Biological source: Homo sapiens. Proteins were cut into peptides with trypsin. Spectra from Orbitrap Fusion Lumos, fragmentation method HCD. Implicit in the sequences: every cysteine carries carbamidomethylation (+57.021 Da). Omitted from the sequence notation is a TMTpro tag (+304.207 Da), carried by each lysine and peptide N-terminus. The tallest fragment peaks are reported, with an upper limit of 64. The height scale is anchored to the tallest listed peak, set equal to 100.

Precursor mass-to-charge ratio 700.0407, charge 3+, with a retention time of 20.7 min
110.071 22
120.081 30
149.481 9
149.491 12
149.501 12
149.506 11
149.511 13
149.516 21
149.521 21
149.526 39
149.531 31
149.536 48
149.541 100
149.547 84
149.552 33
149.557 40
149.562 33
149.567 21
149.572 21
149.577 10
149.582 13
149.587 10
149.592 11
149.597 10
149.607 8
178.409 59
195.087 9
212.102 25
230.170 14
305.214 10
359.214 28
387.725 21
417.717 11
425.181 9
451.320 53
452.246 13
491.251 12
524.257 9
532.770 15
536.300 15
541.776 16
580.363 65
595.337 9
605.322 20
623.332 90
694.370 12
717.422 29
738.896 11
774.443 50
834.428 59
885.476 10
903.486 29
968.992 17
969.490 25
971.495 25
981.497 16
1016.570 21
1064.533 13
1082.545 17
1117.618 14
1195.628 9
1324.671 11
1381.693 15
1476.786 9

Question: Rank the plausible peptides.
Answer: {"GSSSPNFTLEGHEK": "secure"}

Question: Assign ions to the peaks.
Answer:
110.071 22 imm H
120.081 30 imm F
149.481 9 ?
149.491 12 ?
149.501 12 ?
149.506 11 ?
149.511 13 ?
149.516 21 ?
149.521 21 ?
149.526 39 ?
149.531 31 ?
149.536 48 ?
149.541 100 ?
149.547 84 ?
149.552 33 ?
149.557 40 ?
149.562 33 ?
149.567 21 ?
149.572 21 ?
149.577 10 ?
149.582 13 ?
149.587 10 ?
149.592 11 ?
149.597 10 ?
149.607 8 ?
178.409 59 ?
195.087 9 int. GH
212.102 25 int. PN
230.170 14 ?
305.214 10 whole tag
359.214 28 y3^2
387.725 21 y4^2
417.717 11 ?
425.181 9 ?
451.320 53 y1
452.246 13 y5^2
491.251 12 int. FTLE
524.257 9 ?
532.770 15 ?
536.300 15 b3
541.776 16 ?
580.363 65 y2
595.337 9 a4
605.322 20 b4-H2O
623.332 90 b4
694.370 12 p-NH3^3
717.422 29 y3
738.896 11 ?
774.443 50 y4
834.428 59 b6
885.476 10 y5-H2O
903.486 29 y5
968.992 17 ?
969.490 25 ?
971.495 25 ?
981.497 16 b7
1016.570 21 y6
1064.533 13 b8-H2O
1082.545 17 b8
1117.618 14 y7
1195.628 9 b9
1324.671 11 b10
1381.693 15 b11
1476.786 9 ?

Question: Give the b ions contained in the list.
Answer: b3, b4, b6, b7, b8, b9, b10 and b11.